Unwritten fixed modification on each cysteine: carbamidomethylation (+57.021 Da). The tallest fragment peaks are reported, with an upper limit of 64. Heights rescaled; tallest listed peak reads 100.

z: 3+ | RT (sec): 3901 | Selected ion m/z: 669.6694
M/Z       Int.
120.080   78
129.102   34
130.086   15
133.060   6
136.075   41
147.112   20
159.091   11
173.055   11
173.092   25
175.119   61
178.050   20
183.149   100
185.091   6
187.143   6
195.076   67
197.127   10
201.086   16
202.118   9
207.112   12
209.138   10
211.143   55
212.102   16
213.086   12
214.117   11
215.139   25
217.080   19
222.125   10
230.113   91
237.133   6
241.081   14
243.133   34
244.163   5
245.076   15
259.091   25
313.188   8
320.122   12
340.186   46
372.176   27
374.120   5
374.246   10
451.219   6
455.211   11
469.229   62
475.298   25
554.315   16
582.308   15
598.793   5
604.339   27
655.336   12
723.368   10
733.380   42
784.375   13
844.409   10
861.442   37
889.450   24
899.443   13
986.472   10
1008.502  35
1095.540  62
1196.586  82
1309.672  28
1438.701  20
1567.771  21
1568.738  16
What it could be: {"TQPLEELTSFQEETAKR": "99%"}
PTMs: none
Calculated monoisotopic mass: 2005.9956 Da
Precursor error: -4.6 ppm
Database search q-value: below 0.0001
Protein: Proliferation marker protein Ki-67 (Mki67, E9PVX6)
Location: 2628-2644
Species: Mus musculus
Measured neutral mass: 2005.986 Da
Labelled peaks:
175.12: y1
374.25: y3
475.30: y4
604.34: y5
733.38: y6
861.44: y7
1008.50: y8
1095.54: y9
1196.59: y10
598.79: y10^2
1309.67: y11
655.34: y11^2
1438.70: y12
1567.77: y13
784.38: y13^2
889.45: y15^2
230.11: b2
844.41: y7-17
212.10: b2-18
213.09: b2-17
202.12: a2
173.09: internal-TA
183.15: internal-PL-28
187.14: internal-LT-28
197.13: internal-LT-18
211.14: internal-PL
215.14: internal-LT
241.08: internal-EE-18
243.13: internal-LE
259.09: internal-EE
340.19: internal-PLE
372.18: internal-LEE
469.23: internal-PLEE
582.31: internal-PLEEL
120.08: immonium F

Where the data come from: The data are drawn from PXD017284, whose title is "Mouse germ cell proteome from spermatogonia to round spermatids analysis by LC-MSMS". Origin (species): Mus musculus. Experimental condition: material: male germ cells; fraction: fraction 1. The protease here was trypsin. Measured on Q Exactive HF (HCD).